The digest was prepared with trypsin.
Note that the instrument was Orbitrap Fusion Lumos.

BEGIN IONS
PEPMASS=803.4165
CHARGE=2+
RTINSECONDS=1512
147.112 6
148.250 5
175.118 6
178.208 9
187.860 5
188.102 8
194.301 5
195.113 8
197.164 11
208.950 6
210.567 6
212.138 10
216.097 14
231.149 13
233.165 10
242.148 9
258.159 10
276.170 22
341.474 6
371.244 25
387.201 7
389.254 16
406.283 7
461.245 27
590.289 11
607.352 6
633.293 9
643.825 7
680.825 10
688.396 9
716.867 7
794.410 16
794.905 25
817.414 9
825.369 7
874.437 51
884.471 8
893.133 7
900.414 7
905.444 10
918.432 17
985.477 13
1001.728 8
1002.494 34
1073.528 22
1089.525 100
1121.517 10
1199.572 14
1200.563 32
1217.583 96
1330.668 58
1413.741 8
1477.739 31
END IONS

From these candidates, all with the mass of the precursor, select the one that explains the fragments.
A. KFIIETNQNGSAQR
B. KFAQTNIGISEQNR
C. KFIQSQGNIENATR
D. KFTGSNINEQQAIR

Option C.

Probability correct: 0.99
Labelled peaks: y10 (1089.525), y11 (1217.583), b12 (1330.668), y8 (874.437), y9 (1002.494), y11-NH3 (1200.563), y13 (1477.739), y4 (461.245), p-NH3(2+) (794.905), b3-H2O (371.244), b2 (276.170), p-H2O(2+) (794.410), b3 (389.254), QS internal (216.097), y11-H2O (1199.572), y9-NH3 (985.477), y5 (590.289), b2-H2O (258.159), y7 (817.414), IQ internal (242.148), QS-CO internal (188.102), y1 (175.118)